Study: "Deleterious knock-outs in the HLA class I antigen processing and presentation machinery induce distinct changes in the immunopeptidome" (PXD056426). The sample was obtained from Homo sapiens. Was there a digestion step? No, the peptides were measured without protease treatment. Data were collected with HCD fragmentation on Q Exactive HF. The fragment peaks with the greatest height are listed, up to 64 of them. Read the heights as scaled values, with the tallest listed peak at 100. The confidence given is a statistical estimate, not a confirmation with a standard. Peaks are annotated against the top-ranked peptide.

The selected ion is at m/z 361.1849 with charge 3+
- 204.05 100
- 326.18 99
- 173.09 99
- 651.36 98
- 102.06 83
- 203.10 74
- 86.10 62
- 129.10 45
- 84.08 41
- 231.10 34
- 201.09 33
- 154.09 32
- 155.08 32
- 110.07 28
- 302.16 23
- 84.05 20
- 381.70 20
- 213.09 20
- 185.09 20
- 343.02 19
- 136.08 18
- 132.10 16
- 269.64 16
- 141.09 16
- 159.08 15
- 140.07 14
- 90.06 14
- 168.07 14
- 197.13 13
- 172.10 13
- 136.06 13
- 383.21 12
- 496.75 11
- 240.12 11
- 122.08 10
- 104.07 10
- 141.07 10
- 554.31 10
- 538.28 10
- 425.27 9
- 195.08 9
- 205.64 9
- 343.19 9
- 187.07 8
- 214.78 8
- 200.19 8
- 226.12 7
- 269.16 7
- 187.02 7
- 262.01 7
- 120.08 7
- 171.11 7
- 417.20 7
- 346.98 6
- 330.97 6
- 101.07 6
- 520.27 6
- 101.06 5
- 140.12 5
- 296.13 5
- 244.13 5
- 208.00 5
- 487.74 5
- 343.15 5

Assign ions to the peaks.
84.05 Imm-E-H2O, 86.10 Imm-L/I, 102.06 Imm-E, 110.07 Imm-H, 132.10 y1, 173.09 a2, 201.09 b2, 269.16 y2, 326.18 y5 2+, 381.70 y6-H2O 2+, 383.21 int(PER), 425.27 y3, 496.75 y8-H2O 2+, 520.27 int(PERH), 554.31 y4, 651.36 y5

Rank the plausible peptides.
AETEPERHL
Certainty: firm, 99%